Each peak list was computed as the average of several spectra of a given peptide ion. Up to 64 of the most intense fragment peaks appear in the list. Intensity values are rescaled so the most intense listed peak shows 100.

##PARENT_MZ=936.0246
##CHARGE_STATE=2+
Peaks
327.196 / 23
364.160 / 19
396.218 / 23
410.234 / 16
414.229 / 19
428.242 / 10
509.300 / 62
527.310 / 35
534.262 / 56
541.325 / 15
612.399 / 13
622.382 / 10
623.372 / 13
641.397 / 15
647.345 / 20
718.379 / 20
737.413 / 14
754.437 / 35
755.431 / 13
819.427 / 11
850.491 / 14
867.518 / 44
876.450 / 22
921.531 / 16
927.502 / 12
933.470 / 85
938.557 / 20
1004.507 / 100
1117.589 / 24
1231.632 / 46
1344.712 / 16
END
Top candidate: NLVSLINIAGGTAIGLC[+57.0215]GK (near certain)
Chemical formula: C81H143N23O25S | Matched intensity: 93% | Bonds covered: 13 of 18
Fragment annotation:
m/z 1004.51: y11
m/z 933.47: y10
m/z 509.30: b5-H2O
m/z 534.26: y5
m/z 1231.63: y13
m/z 867.52: b8
m/z 754.44: b7
m/z 527.31: b5
m/z 1117.59: y12
m/z 327.20: b3
m/z 396.22: b4-H2O
m/z 876.45: y9
m/z 938.56: b9
m/z 718.38: y7
m/z 647.35: y6
m/z 414.23: b4
m/z 364.16: y3
m/z 921.53: b9-NH3
m/z 1344.71: y14
m/z 850.49: b8-NH3
m/z 737.41: b7-NH3
m/z 623.37: b6-NH3
m/z 755.43: b7 isotope
m/z 927.50: p-NH3++
m/z 819.43: y8
m/z 428.24: internal-SLIN
m/z 622.38: b6-H2O

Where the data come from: Sample source (organism): Zea mays. Which fragmentation method? CID.